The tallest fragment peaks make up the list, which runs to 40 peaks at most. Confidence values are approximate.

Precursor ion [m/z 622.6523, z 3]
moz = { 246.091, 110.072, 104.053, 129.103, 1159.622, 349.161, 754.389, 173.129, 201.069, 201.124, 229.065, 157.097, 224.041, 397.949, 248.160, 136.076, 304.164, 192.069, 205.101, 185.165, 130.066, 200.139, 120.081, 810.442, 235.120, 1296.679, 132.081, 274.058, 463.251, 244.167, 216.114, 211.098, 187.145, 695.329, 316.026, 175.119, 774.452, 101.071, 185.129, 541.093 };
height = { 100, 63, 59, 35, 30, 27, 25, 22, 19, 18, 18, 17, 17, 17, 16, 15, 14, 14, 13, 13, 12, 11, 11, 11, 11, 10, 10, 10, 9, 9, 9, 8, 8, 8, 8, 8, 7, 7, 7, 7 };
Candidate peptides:
1. MNIPNHPETETLQLTK: good
Modified residues: none
Precursor error: -0.1 ppm
Bond coverage: 5 of 15
Taxon: Bacillus subtilis
What each peak is: [(246.091, "b2"), (110.072, "immonium H"), (104.053, "immonium M"), (129.103, "y1-H2O"), (1159.622, "y10"), (349.161, "internal-PNH"), (754.389, "y13^2+"), (229.065, "b2-NH3"), (248.160, "y2"), (235.120, "internal-HP"), (1296.679, "y11"), (101.071, "immonium Q")]

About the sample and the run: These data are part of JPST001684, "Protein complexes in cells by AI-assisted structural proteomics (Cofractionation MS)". The sample is from Bacillus subtilis subsp. subtilis str. 168. Conditions of this sample: strain: 168. Digestion: trypsin. The spectra were recorded on Q Exactive.